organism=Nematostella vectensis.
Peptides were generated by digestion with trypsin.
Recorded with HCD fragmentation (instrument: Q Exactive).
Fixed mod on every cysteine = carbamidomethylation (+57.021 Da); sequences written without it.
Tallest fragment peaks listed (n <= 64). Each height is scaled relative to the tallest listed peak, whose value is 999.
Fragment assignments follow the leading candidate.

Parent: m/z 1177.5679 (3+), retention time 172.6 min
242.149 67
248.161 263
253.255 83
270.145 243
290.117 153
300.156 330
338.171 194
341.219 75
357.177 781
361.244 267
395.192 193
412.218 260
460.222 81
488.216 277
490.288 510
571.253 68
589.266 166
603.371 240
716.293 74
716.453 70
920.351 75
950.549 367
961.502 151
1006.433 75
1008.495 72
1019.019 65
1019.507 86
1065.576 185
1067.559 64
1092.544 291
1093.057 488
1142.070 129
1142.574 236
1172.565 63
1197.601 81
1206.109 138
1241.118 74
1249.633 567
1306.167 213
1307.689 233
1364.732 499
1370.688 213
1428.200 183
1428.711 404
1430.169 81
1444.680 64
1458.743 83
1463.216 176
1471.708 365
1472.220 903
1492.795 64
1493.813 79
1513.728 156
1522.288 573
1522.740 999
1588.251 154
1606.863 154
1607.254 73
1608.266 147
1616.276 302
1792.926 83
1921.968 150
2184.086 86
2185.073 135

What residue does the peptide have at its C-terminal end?
K, lysine.

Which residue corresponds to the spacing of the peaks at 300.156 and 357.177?
The spacing of 57.021 matches glycine (G), whose residue mass is 57.021.

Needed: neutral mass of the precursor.
Take the m/z, subtract 1.00728, multiply what remains by 3, and you get 3529.682 Da.

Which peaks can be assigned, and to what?
y2+ at 248.16, y3+ at 361.24, y4+ at 490.29, y5+ at 603.37, y6+ at 716.45, y8+ at 950.55, y9+ at 1065.58, y11+ at 1307.69, y12+ at 1364.73, y14+ at 1606.86, y15+ at 1792.93, y16+ at 1921.97, y16++ at 961.50, y17++ at 1019.02, y18+ at 2184.09, y18++ at 1092.54, y19++ at 1142.07, y20++ at 1206.11, y21++ at 1249.63, y22++ at 1306.17, y23++ at 1370.69, y24++ at 1428.20, y25++ at 1471.71, y28++ at 1616.28, b3+ at 300.16, b4+ at 357.18, b5+ at 488.22, b6+ at 589.27, y20-NH3++ at 1197.60, y21-NH3++ at 1241.12, y25-NH3++ at 1463.22, y26-NH3++ at 1513.73, y28-H2O++ at 1607.25, b6-H2O+ at 571.25, a5+ at 460.22, int(ALG) at 242.15, int(GMT) at 290.12, y19++ isotope at 1142.57, y24++ isotope at 1428.71, y25++ isotope at 1472.22, y18+ isotope at 2185.07

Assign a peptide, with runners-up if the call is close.
DALGMTSDEISQVFDEWNKGELDSFLIEITK
Confidence: 0.99

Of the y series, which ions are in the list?
y2, y3, y4, y5, y6, y8, y9, y11, y12, y14, y15, y16, y17, y18, y19, y20, y21, y22, y23, y24, y25 and y28.

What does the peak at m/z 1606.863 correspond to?
The ion y14+ accounts for m/z 1606.863: the last 14 residues (NKGELDSFLIEITK), charge 1+.